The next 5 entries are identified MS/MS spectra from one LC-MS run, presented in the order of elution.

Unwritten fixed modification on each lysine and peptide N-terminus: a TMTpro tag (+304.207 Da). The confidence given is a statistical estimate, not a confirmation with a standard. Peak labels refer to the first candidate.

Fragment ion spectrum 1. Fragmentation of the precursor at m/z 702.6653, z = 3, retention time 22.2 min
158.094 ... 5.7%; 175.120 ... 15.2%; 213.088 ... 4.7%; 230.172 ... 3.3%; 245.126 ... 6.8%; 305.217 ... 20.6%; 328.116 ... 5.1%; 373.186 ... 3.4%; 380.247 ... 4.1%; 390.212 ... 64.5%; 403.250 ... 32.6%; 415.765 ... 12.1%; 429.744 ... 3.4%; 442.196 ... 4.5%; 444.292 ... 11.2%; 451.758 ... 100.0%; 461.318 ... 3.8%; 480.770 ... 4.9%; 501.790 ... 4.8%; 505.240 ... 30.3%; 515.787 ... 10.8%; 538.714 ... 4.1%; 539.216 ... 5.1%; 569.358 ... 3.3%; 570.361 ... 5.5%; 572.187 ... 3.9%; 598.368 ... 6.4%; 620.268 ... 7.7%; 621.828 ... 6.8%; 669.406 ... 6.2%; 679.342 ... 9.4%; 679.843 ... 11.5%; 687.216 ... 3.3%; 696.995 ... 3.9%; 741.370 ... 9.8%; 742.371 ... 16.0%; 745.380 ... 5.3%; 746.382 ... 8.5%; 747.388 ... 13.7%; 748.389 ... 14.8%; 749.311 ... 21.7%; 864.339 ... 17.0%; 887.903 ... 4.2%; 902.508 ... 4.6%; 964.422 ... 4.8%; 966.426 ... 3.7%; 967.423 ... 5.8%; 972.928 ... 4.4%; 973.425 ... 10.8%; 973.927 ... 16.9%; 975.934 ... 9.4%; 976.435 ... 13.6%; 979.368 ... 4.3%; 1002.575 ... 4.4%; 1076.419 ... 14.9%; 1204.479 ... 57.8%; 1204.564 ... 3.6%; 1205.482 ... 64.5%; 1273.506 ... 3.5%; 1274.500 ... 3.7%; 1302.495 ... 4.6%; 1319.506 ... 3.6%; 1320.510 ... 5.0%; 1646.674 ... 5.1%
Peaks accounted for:
158.094 → y1-NH3
175.120 → y1
213.088 → int. PD
245.126 → y2-NH3
305.217 → cleaved tag
328.116 → int. PDD
373.186 → y4-NH3
390.212 → y4
442.196 → int. PGATD
451.758 → b6++
461.318 → b1
505.240 → y5
515.787 → b8++
538.714 → y10++
539.216 → y10++ iso1
572.187 → int. PDDED
598.368 → b3-NH3
620.268 → y6
621.828 → b10++
669.406 → b4-NH3
679.342 → b11++
679.843 → b11++ iso1
687.216 → int. PDDEDD
696.995 → prec-NH3+++
749.311 → y7
864.339 → y8
902.508 → b6
979.368 → y9
1076.419 → y10
1204.479 → y12
1205.482 → y12 iso1
1319.506 → y13
1320.510 → y13 iso1
Best match: RPGATDGAPDDEDDGASR [very strong]
PTMs: only the fixed ones
Elemental formula: C77[13C]7H133N25[15N]2O36
Calculated monoisotopic mass: 2104.9582 Da
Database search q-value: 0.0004
Measured neutral mass: 2104.974 Da

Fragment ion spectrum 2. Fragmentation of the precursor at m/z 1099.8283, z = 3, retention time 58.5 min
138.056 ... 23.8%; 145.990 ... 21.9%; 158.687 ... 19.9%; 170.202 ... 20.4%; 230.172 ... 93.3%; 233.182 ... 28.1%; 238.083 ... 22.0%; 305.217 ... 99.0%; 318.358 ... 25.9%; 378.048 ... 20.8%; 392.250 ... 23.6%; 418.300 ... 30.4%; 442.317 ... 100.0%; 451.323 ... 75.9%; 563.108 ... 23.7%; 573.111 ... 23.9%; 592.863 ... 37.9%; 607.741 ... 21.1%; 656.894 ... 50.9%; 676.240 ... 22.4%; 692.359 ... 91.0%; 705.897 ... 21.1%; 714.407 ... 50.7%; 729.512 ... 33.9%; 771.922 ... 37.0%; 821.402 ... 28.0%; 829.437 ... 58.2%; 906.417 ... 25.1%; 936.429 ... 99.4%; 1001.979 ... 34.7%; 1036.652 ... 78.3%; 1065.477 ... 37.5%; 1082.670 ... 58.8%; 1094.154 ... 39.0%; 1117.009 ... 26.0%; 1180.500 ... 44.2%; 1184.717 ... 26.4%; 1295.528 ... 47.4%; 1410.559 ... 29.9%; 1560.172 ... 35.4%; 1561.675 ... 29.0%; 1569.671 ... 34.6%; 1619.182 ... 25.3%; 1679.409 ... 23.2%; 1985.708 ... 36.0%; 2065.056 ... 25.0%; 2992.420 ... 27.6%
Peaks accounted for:
305.217 → cleaved tag
392.250 → b1
442.317 → y2++
451.323 → y1
592.863 → y5++
656.894 → y6++
692.359 → b4
705.897 → y7-NH3++
714.407 → y7++
771.922 → y8++
821.402 → b5
829.437 → y9++
936.429 → b6
1001.979 → y12++
1065.477 → b7
1094.154 → prec-NH3+++
1117.009 → y14++
1180.500 → b8
1184.717 → y5
1295.528 → b9
1410.559 → b10
1985.708 → b15
Best match: SANDEDEDDDDDDDDQGEDKK [very strong]
PTMs: only the fixed ones
Elemental formula: C112[13C]21H204N28[15N]6O62
Calculated monoisotopic mass: 3296.4382 Da
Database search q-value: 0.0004
Measured neutral mass: 3296.463 Da

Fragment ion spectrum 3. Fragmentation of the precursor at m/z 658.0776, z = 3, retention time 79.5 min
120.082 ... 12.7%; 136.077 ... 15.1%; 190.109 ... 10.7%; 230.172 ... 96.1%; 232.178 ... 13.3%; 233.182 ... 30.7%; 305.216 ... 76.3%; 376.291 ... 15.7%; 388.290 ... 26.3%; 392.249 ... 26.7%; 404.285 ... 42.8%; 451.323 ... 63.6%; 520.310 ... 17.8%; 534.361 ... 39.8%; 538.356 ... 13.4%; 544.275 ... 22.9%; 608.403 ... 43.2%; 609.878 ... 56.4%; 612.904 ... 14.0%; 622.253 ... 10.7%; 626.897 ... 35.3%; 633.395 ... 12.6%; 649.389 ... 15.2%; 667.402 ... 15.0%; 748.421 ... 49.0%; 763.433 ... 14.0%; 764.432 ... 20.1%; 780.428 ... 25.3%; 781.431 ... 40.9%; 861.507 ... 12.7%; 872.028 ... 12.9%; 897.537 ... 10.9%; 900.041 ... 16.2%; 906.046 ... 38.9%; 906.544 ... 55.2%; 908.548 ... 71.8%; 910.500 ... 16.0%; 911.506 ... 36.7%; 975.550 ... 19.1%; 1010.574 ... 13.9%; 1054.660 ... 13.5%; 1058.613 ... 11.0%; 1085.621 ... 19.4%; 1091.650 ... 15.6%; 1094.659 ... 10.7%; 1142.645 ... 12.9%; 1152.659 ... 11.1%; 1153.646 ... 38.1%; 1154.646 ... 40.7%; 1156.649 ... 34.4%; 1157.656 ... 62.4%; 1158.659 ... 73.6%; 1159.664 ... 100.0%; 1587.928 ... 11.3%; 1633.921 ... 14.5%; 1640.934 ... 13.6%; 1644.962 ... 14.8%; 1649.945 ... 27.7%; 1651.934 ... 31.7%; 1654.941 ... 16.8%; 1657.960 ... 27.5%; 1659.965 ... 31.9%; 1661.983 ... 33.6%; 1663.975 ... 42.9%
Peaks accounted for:
305.216 → cleaved tag
392.249 → b1
451.323 → y1
520.310 → b2
612.904 → y5++
633.395 → b3
748.421 → b4
861.507 → b5
975.550 → b6
Best match: SQLDINNKK [strong]
PTMs: only the fixed ones
Elemental formula: C68[13C]21H153N17[15N]6O25
Calculated monoisotopic mass: 1971.1935 Da
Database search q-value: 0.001
Measured neutral mass: 1971.211 Da

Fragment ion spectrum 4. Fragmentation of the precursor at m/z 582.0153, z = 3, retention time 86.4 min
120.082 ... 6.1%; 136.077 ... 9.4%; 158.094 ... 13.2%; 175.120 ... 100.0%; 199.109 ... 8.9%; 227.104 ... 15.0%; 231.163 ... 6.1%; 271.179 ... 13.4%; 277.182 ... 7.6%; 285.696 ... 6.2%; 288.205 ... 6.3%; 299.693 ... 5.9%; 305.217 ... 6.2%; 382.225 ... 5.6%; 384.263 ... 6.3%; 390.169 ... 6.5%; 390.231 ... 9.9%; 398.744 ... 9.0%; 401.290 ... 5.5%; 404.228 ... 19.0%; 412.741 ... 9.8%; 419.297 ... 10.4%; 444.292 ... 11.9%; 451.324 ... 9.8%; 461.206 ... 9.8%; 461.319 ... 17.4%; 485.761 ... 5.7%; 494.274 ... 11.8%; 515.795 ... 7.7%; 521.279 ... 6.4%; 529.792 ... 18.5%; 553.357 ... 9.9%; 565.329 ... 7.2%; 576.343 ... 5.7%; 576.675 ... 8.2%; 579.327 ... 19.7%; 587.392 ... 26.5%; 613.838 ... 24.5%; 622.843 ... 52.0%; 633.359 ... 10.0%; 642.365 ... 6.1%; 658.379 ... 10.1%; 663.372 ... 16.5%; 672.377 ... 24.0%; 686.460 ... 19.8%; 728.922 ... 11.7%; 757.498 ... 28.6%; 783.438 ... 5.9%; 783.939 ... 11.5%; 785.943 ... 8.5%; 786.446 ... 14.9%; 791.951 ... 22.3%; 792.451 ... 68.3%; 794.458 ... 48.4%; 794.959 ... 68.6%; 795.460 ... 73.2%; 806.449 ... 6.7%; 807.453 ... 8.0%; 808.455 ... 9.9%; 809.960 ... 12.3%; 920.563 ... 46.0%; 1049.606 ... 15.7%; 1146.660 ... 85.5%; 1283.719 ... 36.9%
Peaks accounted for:
136.077 → imm Y
158.094 → y1-NH3
175.120 → y1
199.109 → int. PE-CO
227.104 → int. PE
231.163 → b1++
271.179 → y2-NH3
288.205 → y2
299.693 → b2++
305.217 → cleaved tag
384.263 → y3-NH3
390.169 → int. PEY
401.290 → y3
404.228 → b4-NH3++
412.741 → b4++
461.206 → int. PEYA
461.319 → b1
485.761 → b5-NH3++
494.274 → b5++
521.279 → b6-NH3++
529.792 → b6++
576.343 → prec-NH3+++
576.675 → prec-NH3+++ iso1
579.327 → b7++
587.392 → y5
613.838 → b8-H2O++
622.843 → b8++
633.359 → y11-H2O++
642.365 → y11++
663.372 → b9-H2O++
672.377 → b9++
686.460 → y6
728.922 → b10++
757.498 → y7
807.453 → b4-NH3
920.563 → y8
1049.606 → y9
1146.660 → y10
1283.719 → y11
Best match: RHPEYAVSVLLR [very strong]
PTMs: only the fixed ones
Elemental formula: C73[13C]7H131N21[15N]2O20
Calculated monoisotopic mass: 1743.0116 Da
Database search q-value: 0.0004
Measured neutral mass: 1743.024 Da

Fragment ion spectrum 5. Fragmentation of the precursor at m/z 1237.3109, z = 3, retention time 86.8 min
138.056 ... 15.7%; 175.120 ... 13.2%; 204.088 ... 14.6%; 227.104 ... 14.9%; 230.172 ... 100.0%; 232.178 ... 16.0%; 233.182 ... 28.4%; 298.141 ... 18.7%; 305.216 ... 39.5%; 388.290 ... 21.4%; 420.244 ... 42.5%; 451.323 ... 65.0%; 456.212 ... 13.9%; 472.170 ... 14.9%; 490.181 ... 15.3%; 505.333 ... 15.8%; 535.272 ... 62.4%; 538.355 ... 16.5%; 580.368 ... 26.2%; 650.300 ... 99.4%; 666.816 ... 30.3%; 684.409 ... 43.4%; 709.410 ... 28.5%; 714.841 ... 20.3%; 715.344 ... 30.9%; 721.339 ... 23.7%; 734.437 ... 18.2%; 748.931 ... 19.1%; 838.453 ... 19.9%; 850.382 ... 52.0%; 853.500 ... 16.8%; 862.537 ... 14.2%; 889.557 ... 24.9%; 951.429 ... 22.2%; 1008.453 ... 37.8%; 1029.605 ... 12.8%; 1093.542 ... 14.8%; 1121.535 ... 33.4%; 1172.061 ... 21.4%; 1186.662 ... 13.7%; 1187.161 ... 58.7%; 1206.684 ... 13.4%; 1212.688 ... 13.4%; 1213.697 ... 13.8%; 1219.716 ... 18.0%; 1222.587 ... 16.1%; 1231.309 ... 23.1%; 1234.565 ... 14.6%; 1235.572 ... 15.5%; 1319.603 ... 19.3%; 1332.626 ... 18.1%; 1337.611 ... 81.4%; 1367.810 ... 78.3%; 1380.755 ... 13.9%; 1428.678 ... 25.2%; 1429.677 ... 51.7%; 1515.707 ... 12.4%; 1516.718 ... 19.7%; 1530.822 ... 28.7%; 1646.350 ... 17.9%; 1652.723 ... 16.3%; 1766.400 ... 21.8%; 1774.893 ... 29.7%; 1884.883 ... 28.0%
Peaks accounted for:
227.104 → int. EP
305.216 → cleaved tag
420.244 → b1
451.323 → y1
535.272 → b2
580.368 → y2
650.300 → b3
684.409 → y6++
709.410 → y3
721.339 → b4
748.931 → y7++
838.453 → y4
850.382 → b5
951.429 → b6
1008.453 → b7
1029.605 → y9++
1093.542 → a8
1121.535 → b8
1172.061 → b16++
1187.161 → y12++
1222.587 → b9
1231.309 → prec-H2O+++
1319.603 → b10-H2O
1337.611 → b10
1367.810 → y6
1530.822 → y19++
1652.723 → b13
Best match: DDDAETGLTDGEEKEEPKEEEK [very strong]
PTMs: only the fixed ones
Elemental formula: C132[13C]28H257N29[15N]8O61
Calculated monoisotopic mass: 3708.8848 Da
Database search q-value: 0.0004
Measured neutral mass: 3708.911 Da

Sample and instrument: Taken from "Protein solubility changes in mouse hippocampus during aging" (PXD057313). The sample analysed here came from Mus musculus. Sample conditions: run type: fraction series; material: hippocampus; fraction: 7. Enzymatic digestion was performed using trypsin. The mass spectrometer used was Orbitrap Exploris 480, with HCD as the fragmentation method.